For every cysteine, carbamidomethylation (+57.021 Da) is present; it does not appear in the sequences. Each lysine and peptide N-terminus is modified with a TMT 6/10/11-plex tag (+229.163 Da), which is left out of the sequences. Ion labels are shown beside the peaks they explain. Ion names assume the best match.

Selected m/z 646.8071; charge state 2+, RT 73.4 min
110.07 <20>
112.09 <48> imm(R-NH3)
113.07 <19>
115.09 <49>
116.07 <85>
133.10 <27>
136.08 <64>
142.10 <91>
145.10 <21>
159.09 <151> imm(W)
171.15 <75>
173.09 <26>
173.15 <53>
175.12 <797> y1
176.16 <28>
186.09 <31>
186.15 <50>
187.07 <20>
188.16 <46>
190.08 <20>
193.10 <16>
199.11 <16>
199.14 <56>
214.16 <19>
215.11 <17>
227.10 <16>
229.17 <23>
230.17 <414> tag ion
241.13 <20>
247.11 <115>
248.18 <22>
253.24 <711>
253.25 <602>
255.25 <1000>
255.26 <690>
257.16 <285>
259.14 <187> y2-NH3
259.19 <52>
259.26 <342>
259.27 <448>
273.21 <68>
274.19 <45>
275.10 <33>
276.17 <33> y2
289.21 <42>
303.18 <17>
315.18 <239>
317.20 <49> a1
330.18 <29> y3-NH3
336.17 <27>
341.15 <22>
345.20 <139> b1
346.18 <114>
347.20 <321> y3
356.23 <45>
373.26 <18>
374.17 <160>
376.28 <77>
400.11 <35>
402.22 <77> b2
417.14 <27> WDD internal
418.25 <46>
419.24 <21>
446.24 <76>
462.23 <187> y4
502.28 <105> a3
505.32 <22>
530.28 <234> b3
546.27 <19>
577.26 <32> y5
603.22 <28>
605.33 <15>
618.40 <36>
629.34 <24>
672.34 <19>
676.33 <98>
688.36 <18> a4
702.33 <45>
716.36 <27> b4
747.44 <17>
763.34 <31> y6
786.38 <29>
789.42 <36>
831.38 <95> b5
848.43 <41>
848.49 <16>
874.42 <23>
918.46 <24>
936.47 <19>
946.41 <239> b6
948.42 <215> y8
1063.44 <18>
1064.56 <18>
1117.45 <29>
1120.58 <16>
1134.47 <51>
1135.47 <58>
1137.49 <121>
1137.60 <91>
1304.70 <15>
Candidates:
* DGQWDDATR (prob. 0.99)
Modified residues: only the fixed ones
Chemical formula: C51[13C]4H82N15[15N]O20
Calculated mass: 1291.5996 Da
Intensity explained: 32%
From protein: Pyridine nucleotide-disulfide oxidoreductase domain-containing protein 2 (MGAL_10B050469, A0A8B6HIQ6)
Species: Mytilus galloprovincialis
Neutral mass: 1291.600 Da

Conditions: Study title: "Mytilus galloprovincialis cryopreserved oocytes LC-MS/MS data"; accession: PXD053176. This sample is of Mytilus galloprovincialis origin. The sample: material: oocytes; multiplexed conditions: seawater control, DMSO 1.5 M, ethylene glycol 1.5 M, each cryoprotectant with flash freezing or monitored slow freezing; fraction: 1. Digestion: trypsin. Spectrometer: LTQ Orbitrap Elite.